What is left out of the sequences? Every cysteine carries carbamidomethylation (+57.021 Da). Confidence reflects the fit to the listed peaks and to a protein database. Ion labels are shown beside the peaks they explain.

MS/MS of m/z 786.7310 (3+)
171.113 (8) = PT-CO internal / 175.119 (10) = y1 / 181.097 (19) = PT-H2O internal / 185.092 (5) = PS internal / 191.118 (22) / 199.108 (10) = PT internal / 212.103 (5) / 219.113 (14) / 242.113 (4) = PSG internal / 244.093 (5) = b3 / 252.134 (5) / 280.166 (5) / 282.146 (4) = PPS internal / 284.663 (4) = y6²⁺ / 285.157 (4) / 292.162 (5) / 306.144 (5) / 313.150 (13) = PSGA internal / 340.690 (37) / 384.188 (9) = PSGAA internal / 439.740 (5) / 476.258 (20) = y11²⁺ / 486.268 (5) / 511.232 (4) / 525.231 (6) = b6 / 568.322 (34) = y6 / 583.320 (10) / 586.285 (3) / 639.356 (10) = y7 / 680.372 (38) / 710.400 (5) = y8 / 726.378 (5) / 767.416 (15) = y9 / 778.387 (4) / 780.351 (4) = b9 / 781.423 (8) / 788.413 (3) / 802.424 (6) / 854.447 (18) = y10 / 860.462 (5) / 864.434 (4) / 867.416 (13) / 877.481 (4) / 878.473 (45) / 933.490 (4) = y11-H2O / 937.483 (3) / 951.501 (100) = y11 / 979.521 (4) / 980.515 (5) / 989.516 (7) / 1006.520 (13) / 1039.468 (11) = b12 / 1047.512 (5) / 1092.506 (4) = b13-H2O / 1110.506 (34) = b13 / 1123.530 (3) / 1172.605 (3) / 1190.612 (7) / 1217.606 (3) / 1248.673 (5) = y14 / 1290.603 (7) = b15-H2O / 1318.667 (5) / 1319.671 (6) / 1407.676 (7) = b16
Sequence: AGDPPSPSASTAAPTVPSGAAPAGPAR
Est. probability: 90%
Error: +4.2 ppm
Bonds covered: 12 of 26
From protein: Phosphatidylinositol phosphate synthase (FRAAL2132, Q0RNV5)
Stretches of unproven order: A1-D3, P4-S6, P7-A9, S10-A12, P14-V16, P22-A26

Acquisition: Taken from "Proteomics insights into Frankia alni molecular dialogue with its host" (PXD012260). The analysed material came from Frankia alni ACN14a. Sample conditions: strain: ACN14a. Digest: trypsin. These spectra were measured on Q Exactive.